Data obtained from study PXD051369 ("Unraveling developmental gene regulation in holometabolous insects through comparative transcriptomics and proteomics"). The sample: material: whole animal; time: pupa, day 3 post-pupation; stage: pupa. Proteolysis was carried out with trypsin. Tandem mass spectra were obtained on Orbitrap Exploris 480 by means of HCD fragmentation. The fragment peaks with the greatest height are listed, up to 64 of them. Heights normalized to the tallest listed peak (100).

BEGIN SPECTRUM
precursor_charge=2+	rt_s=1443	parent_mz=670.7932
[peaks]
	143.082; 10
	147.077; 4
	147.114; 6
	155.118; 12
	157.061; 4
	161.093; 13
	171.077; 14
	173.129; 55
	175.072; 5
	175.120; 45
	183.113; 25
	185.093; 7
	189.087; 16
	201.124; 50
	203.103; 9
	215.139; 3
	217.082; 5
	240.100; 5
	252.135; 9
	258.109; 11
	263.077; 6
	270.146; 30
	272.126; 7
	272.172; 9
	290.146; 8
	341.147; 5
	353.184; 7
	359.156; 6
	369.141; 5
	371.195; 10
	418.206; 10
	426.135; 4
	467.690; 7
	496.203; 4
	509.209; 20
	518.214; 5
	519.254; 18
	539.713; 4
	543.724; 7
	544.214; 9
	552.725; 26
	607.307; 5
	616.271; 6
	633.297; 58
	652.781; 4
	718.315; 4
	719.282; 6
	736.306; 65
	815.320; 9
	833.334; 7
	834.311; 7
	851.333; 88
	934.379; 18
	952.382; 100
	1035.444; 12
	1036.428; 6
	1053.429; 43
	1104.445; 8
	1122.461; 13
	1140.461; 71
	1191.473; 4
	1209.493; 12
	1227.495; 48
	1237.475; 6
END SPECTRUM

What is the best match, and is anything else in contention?
LSSTTDCNTQDR, probability 0.99

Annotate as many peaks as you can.
147.08 int(SS-CO)
157.06 int(SS-H2O)
161.09 int(ST-CO)
171.08 int(ST-H2O)
173.13 a2
175.07 int(SS)
175.12 y1
183.11 b2-H2O
185.09 int(TT-H2O)
189.09 int(ST)
201.12 b2
203.10 int(TT)
217.08 int(TD)
270.15 b3-H2O
290.15 y2
371.20 b4-H2O
418.21 y3
467.69 y8-H2O 2+
518.21 y9-H2O 2+
519.25 y4
616.27 y5-NH3
633.30 y5
719.28 y6-NH3
736.31 y6
834.31 y7-NH3
851.33 y7
934.38 y8-H2O
952.38 y8
1053.43 y9
1122.46 y10-H2O
1140.46 y10
1209.49 y11-H2O
1227.50 y11

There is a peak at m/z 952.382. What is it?
The m/z 952.382 peak is y8, meaning the last 8 residues (TDCNTQDR), charge 1+.

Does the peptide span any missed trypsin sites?
Zero.

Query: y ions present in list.
y1, y2, y3, y4, y5, y6, y7, y8, y9, y10 and y11.

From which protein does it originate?
Low molecular mass lipoprotein PBMHPC-21 (P09337), residues 179 to 190; it is shared, with other genes numbering 1.